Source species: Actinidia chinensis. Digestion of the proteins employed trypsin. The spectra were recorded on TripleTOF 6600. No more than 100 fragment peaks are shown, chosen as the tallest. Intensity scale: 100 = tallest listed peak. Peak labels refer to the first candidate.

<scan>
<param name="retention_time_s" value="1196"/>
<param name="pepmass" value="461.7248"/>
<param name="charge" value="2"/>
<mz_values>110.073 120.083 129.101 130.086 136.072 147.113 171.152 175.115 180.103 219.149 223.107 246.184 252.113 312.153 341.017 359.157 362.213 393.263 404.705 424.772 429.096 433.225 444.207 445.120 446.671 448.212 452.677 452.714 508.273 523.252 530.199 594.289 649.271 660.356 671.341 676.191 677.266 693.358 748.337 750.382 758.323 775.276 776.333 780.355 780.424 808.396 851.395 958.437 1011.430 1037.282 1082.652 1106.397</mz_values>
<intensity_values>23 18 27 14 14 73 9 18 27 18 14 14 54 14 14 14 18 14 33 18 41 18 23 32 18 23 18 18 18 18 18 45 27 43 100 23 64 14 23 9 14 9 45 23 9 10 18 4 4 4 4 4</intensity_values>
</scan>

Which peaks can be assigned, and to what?
y1 +K = 147.11, y2 +V = 246.18, y4 +DF = 508.27, y5 +Y = 671.34, y6 +H = 808.40, y6^2 = 404.71, b3 +GGH = 252.11, b5 +YD = 530.20, b6 +F = 677.27, b7 +V = 776.33, y1-18 = 129.10, y1-17 = 130.09, b7-18 = 758.32, a6 = 649.27, a7 = 748.34, prec-18^2 = 452.71, immonium H = 110.07, immonium F = 120.08

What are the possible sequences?
GGHYDFVK
Confidence: high, 99%
Alternatives: nothing close